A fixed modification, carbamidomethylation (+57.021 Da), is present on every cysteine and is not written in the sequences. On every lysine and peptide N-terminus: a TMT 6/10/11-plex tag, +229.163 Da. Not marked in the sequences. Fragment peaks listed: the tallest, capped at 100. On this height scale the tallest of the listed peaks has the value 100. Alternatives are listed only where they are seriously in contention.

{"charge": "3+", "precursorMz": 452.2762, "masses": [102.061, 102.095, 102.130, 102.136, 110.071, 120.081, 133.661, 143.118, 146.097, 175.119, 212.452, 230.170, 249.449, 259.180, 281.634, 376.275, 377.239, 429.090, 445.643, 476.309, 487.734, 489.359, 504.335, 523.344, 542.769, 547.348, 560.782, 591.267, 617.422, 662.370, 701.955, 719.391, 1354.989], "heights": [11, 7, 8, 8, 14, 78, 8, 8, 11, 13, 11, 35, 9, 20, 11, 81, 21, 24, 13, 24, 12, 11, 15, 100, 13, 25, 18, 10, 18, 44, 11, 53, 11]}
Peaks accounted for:
* 376.275 = y_1 +K
* 523.344 = y_2 +F
* 377.239 = b_1 +F
* 476.309 = b_2 +V
* 547.348 = b_3 +A
* 662.370 = b_4 +D
* 719.391 = b_5 +G
* 120.081 = imm. F
* 230.170 = intact tag
Candidates, best first: {"FVADGIFK": "secure"}
Molecular formula: C60[13C]8H105N11[15N]2O15 | Error: +0.4 ppm | Intensity explained: 61% | Bond coverage: 7 of 7 | Observed mass: 1353.807 Da | Residues the ladder does not order: none

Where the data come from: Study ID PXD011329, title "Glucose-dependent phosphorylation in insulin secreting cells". The sample material stems from Rattus norvegicus. Sample details: strain: INS-1E; material: cell lysate; medium: Krebs-Ringer bicarbonate HEPES buffer; multiplexed conditions: high glucose 16.7 mM and low glucose 2.5 mM at 5, 30 and 60 min. Digestion of the proteins employed trypsin. Analysis was carried out on LTQ Orbitrap Elite.